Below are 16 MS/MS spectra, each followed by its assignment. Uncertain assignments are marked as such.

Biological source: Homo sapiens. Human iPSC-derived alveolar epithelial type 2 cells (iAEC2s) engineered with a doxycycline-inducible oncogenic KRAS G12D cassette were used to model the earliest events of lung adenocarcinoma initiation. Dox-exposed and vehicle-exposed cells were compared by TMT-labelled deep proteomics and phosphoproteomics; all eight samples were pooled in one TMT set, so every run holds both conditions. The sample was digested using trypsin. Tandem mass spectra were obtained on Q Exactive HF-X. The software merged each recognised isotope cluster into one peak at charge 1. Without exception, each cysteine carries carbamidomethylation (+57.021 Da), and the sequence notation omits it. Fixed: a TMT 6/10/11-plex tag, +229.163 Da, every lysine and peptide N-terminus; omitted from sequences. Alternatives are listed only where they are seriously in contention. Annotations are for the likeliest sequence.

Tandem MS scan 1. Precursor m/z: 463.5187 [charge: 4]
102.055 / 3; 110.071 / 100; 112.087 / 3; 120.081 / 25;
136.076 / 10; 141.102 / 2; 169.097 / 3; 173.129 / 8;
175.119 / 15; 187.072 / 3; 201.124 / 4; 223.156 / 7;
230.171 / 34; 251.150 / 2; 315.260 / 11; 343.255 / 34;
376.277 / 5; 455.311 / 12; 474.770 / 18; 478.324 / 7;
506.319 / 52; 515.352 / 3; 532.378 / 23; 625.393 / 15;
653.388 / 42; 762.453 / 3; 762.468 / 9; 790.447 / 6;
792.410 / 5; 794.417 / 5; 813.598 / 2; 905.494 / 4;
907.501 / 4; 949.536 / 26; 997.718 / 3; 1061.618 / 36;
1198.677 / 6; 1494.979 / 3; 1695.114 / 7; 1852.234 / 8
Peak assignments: b6 1061.62, intact tag 230.17, y2 532.38, y4 790.45, y1 376.28, y2-NH3 515.35, immonium E 102.06, immonium R-NH3 112.09
Best match: GEKSSNEERK
Conf.: 45%
Competing matches: another sequence or form 55%

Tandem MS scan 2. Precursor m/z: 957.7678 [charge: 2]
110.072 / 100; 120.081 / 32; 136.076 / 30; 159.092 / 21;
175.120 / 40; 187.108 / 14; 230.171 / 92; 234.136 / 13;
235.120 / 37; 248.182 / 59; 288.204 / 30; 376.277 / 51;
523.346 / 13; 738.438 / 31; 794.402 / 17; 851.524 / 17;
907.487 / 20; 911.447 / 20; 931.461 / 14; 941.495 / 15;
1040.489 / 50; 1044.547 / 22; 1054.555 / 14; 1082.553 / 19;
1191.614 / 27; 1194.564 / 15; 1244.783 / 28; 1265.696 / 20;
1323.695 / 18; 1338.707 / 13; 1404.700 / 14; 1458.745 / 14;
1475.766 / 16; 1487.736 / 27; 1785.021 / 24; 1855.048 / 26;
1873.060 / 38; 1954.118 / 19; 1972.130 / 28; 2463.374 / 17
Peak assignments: no assignments
Best match: unidentified

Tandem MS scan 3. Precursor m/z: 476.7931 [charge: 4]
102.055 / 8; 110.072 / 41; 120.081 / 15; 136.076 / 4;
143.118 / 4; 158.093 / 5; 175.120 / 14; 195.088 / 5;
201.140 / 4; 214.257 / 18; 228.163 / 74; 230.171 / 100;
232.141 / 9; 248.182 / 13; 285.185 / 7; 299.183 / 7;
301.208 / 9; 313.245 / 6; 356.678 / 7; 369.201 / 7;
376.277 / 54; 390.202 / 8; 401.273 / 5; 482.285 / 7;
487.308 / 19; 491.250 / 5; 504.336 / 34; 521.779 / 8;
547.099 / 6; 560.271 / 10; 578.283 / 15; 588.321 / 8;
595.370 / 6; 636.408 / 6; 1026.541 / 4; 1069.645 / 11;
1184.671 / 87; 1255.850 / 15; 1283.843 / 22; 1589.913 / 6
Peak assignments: no assignments
Best match: none found

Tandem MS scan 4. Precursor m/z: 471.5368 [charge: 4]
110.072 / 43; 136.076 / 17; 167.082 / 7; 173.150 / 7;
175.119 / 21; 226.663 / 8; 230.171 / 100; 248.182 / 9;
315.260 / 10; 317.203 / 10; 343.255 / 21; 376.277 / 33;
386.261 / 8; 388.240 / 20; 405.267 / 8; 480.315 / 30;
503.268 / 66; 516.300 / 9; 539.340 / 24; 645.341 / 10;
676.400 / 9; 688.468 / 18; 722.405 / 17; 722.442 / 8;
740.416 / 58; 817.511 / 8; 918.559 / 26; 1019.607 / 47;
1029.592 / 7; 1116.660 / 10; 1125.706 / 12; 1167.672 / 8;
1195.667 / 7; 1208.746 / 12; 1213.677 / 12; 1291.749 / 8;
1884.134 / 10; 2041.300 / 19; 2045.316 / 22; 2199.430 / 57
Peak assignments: intact tag 230.17, b5-H2O 740.42, y1 376.28, b2 388.24, immonium Y 136.08, y5 1125.71, b4 645.34, b3 516.30
Best match: TGQEIYKQTK
Conf.: 60%
Competing matches: another sequence or form 40%

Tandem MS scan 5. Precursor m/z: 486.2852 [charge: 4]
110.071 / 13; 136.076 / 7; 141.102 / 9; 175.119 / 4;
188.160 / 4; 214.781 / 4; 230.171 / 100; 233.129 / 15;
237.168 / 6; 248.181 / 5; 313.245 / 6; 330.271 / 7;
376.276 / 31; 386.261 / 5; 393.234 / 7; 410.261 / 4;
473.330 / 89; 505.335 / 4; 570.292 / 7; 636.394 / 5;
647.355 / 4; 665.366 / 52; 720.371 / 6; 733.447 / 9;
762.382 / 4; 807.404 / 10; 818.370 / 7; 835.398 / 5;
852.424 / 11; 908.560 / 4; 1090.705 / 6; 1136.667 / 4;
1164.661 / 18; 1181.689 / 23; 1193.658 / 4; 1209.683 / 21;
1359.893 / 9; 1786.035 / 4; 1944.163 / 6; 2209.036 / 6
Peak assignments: intact tag 230.17, y7 665.37, b8 1164.66, a8 1136.67, y1 175.12
Best match: SRRFTVTSLPPAGPAR
Conf.: 55%
Competing matches: another sequence or form 45%

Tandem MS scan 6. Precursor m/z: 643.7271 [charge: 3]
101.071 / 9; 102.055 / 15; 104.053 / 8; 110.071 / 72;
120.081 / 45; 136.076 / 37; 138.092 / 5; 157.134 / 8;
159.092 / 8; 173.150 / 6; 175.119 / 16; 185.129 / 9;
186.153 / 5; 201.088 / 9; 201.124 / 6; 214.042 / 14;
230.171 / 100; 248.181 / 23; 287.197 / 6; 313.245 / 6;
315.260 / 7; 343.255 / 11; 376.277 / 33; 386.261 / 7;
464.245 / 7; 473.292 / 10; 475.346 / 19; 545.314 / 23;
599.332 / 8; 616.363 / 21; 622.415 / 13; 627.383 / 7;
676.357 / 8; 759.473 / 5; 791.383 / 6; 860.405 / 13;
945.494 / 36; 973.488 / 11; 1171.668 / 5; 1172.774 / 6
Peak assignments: no assignments
Best match: unknown

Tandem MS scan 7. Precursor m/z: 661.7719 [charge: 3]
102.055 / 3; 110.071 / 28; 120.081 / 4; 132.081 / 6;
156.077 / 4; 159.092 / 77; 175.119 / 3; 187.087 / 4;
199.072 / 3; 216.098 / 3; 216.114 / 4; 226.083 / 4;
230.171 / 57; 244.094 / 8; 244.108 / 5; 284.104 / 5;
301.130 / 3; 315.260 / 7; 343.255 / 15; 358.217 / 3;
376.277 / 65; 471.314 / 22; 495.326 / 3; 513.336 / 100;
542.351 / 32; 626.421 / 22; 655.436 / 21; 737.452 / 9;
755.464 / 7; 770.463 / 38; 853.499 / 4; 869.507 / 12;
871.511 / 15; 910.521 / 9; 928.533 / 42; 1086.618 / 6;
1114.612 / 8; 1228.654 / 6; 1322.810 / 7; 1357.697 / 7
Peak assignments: no assignments
Best match: no peptide assigned

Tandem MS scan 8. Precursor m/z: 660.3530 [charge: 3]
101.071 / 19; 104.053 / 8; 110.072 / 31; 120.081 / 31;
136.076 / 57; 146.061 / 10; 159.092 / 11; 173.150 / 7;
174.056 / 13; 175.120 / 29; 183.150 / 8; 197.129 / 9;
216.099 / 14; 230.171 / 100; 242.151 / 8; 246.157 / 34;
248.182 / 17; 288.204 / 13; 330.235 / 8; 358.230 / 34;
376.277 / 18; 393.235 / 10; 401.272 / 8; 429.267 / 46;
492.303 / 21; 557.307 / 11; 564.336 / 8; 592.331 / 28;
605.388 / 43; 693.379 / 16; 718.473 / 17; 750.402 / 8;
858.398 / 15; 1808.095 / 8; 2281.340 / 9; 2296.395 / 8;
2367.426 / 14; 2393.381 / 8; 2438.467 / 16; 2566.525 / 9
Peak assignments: no assignments
Best match: unidentified

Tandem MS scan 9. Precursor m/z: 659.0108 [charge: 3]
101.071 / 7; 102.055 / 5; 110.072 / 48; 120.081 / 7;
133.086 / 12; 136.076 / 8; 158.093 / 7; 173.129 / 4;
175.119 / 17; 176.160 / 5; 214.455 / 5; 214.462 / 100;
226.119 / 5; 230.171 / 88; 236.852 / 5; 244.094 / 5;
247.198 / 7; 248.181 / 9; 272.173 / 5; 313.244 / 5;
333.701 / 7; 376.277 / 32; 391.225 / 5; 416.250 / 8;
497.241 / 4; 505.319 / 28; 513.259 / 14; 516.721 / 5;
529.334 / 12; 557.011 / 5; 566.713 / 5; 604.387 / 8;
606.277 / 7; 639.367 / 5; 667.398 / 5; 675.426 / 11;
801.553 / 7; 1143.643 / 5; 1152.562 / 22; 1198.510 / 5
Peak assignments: no assignments
Best match: no confident match

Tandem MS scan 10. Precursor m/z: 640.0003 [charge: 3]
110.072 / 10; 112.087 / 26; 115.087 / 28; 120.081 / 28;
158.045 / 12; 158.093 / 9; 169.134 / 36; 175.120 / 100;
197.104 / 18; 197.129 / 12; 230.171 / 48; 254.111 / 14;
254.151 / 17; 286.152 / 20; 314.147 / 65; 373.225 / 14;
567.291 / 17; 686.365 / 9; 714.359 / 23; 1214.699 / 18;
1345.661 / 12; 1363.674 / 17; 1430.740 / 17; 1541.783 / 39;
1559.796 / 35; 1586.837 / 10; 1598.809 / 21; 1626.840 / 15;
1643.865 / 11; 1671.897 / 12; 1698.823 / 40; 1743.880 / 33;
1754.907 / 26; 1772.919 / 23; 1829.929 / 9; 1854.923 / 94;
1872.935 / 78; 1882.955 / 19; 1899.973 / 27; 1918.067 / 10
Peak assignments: no assignments
Best match: not identified

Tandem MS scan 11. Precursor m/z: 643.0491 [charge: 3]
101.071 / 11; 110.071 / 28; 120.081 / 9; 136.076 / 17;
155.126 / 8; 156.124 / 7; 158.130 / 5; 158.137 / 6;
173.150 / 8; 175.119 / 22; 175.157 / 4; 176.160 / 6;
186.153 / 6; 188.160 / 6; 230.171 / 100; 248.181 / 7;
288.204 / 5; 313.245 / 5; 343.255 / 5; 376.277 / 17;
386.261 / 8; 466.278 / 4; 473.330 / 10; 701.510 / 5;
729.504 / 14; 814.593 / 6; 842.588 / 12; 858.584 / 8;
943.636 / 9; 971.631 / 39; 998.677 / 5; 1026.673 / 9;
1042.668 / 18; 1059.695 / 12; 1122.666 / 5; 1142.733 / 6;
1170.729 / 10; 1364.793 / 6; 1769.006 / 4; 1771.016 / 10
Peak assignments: intact tag 230.17, y1 376.28, immonium Y 136.08
Best match: SEIKEIEYTK
Conf.: 45%
Competing matches: another sequence or form 55%

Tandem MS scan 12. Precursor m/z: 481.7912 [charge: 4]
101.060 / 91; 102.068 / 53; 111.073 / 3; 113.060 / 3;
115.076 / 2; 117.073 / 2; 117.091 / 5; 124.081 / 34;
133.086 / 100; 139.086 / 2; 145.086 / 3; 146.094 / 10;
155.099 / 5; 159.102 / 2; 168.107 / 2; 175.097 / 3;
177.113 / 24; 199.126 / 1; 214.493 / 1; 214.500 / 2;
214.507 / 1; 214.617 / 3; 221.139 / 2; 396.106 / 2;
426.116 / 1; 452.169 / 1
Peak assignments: no assignments
Best match: unidentified

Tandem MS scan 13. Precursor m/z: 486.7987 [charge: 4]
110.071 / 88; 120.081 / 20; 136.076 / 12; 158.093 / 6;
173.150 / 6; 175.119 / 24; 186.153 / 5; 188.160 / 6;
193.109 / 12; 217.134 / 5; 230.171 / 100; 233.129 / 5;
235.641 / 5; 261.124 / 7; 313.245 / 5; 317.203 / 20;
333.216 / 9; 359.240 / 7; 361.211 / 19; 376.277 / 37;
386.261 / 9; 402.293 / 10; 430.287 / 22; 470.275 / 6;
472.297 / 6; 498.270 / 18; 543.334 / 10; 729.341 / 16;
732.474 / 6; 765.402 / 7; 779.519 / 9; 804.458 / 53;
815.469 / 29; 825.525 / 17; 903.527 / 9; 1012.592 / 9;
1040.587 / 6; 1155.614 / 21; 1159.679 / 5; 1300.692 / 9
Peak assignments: no assignments
Best match: unidentified

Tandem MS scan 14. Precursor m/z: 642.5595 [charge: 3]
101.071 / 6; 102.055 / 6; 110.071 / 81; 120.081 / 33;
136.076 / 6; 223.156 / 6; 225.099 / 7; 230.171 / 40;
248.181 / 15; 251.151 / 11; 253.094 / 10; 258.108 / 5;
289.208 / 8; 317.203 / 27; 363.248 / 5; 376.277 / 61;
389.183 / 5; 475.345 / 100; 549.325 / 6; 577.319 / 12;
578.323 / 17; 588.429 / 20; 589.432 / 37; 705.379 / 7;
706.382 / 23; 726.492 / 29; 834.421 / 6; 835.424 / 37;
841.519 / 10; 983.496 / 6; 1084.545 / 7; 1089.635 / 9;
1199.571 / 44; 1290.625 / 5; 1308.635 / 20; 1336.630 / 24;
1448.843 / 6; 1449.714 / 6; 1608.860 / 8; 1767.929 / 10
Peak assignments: no assignments
Best match: no peptide assigned

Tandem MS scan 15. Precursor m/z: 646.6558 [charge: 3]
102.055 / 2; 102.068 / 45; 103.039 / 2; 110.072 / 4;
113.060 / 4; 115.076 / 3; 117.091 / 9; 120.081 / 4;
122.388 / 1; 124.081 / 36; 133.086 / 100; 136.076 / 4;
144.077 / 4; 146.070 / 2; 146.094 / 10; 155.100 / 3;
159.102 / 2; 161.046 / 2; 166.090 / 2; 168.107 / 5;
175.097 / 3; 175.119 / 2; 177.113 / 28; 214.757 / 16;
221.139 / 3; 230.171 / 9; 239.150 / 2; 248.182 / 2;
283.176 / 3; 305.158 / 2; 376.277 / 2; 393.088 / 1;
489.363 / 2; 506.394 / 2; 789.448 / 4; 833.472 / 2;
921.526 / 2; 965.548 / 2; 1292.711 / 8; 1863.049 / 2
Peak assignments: no assignments
Best match: no reliable match

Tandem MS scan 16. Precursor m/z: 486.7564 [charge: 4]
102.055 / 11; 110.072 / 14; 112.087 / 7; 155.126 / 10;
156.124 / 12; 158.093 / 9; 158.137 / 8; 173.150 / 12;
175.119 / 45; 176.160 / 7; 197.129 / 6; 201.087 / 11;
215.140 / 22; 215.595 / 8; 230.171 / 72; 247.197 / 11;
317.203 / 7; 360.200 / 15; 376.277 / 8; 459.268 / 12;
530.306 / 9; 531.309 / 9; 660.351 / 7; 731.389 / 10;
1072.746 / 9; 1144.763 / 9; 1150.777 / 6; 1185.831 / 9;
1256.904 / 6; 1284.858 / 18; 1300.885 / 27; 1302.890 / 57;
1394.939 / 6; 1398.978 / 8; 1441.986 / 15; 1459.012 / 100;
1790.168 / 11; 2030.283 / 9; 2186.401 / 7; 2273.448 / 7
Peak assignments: no assignments
Best match: unidentified